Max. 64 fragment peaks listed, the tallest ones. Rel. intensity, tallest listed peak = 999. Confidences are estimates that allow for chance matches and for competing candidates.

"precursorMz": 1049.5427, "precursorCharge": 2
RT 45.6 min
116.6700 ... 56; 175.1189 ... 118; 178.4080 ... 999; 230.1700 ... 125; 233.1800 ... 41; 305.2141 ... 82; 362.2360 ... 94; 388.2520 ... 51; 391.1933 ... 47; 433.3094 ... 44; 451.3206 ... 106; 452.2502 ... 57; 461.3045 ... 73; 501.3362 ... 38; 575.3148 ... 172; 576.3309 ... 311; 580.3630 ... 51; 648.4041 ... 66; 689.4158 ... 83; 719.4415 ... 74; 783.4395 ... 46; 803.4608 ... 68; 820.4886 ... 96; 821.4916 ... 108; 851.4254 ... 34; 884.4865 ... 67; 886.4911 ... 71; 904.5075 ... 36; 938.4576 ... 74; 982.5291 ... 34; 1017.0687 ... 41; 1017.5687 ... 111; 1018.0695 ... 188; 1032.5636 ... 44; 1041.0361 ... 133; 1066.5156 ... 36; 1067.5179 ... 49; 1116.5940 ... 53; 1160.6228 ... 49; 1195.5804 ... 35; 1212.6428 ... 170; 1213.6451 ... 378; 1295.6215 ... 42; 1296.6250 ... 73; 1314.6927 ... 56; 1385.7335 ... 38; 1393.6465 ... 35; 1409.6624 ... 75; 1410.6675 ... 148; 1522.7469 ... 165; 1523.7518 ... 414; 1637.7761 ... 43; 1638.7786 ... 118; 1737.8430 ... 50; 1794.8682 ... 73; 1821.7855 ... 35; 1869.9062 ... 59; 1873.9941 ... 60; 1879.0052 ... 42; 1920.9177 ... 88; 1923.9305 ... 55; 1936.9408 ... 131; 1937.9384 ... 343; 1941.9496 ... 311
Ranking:
#1 (+304.21)-GVDINTQQSFEALSER (prob. 0.99)
Modified residues: a TMTpro tag on the N-terminus
Molecular formula: C83[13C]7H145N23[15N]2O32
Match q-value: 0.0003
Source protein: 26S proteasome non-ATPase regulatory subunit 14 (PSMD14, O00487)
Residues: 124-139
Species: Homo sapiens
Neutral mass: 2097.071 Da
Specificity: one end was not made by the enzyme
Ions assigned:
116.6700 ... 56 "?"; 175.1189 ... 118 "y1"; 178.4080 ... 999 "?"; 230.1700 ... 125 "?"; 233.1800 ... 41 "?"; 305.2141 ... 82 "intact tag"; 362.2360 ... 94 "b1"; 388.2520 ... 51 "?"; 391.1933 ... 47 "y3"; 433.3094 ... 44 "a2"; 451.3206 ... 106 "?"; 452.2502 ... 57 "?"; 461.3045 ... 73 "b2"; 501.3362 ... 38 "?"; 575.3148 ... 172 "y5"; 576.3309 ... 311 "b3"; 580.3630 ... 51 "?"; 648.4041 ... 66 "?"; 689.4158 ... 83 "b4"; 719.4415 ... 74 "?"; 783.4395 ... 46 "?"; 803.4608 ... 68 "b5"; 820.4886 ... 96 "?"; 821.4916 ... 108 "?"; 851.4254 ... 34 "y7"; 884.4865 ... 67 "?"; 886.4911 ... 71 "b6-H2O"; 904.5075 ... 36 "b6"; 938.4576 ... 74 "y8"; 982.5291 ... 34 "?"; 1017.0687 ... 41 "?"; 1017.5687 ... 111 "?"; 1018.0695 ... 188 "?"; 1032.5636 ... 44 "b7"; 1041.0361 ... 133 "precursor-NH3++"; 1066.5156 ... 36 "y9"; 1067.5179 ... 49 "?"; 1116.5940 ... 53 "?"; 1160.6228 ... 49 "b8"; 1195.5804 ... 35 "?"; 1212.6428 ... 170 "?"; 1213.6451 ... 378 "?"; 1295.6215 ... 42 "y11"; 1296.6250 ... 73 "?"; 1314.6927 ... 56 "?"; 1385.7335 ... 38 "?"; 1393.6465 ... 35 "?"; 1409.6624 ... 75 "y12"; 1410.6675 ... 148 "?"; 1522.7469 ... 165 "y13"; 1523.7518 ... 414 "b11"; 1637.7761 ... 43 "y14"; 1638.7786 ... 118 "?"; 1737.8430 ... 50 "?"; 1794.8682 ... 73 "?"; 1821.7855 ... 35 "?"; 1869.9062 ... 59 "?"; 1873.9941 ... 60 "?"; 1879.0052 ... 42 "?"; 1920.9177 ... 88 "?"; 1923.9305 ... 55 "?"; 1936.9408 ... 131 "?"; 1937.9384 ... 343 "?"; 1941.9496 ... 311 "?"

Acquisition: This sample is of Homo sapiens origin. Digestion of the proteins employed trypsin. Acquisition: HCD on Orbitrap Fusion Lumos.